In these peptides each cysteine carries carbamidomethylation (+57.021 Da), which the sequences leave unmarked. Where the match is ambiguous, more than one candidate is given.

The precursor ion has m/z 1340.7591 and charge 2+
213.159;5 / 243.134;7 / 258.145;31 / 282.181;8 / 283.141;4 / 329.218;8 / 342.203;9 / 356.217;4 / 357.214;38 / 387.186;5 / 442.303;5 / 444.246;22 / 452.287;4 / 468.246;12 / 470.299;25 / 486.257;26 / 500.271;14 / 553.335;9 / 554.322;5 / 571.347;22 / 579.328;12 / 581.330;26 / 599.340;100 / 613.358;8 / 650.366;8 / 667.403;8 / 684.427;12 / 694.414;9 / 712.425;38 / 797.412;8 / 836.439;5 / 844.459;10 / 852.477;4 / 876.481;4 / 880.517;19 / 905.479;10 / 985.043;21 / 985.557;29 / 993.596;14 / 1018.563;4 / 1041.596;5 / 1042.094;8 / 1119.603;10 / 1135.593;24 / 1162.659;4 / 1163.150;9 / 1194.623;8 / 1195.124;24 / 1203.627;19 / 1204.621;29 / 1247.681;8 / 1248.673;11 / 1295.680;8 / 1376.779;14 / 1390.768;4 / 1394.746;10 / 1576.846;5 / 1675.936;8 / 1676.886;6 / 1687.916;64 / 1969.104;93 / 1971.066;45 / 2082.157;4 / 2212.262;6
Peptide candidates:
  SGIVIEIPAIPVDKLPTTWAWVFK | 0.99
Monoisotopic mass: 2679.5040 Da | Precursor error: -0.1 ppm | Bonds covered: 13 of 23 | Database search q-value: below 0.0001
Peak labels: b6 599.34; y17 1969.10; y14 1687.92; b4 357.21; b7 712.43; b3 258.15; b6-H2O 581.33; b5 470.30; y9 1135.59; a6 571.35; y17++ 985.04; b9 880.52; y11 1376.78; b10 993.60; a7 684.43; y4 579.33; y10 1248.67; y14++ 844.46; internal VIE 342.20; internal PVDKL 553.34; b7-H2O 694.41; a4 329.22; y5 650.37; internal IPA 282.18; y18++ M+1 1042.09; internal IE 243.13; internal IV 213.16; a5 442.30; y6 836.44; y18++ 1041.60; internal IEI 356.22; y20++ 1162.66; y18 2082.16; b5-H2O 452.29

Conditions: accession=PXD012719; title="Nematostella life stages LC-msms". Material from Nematostella vectensis was analysed. The proteins were cleaved with trypsin. MS2 spectra: HCD, acquired on Q Exactive.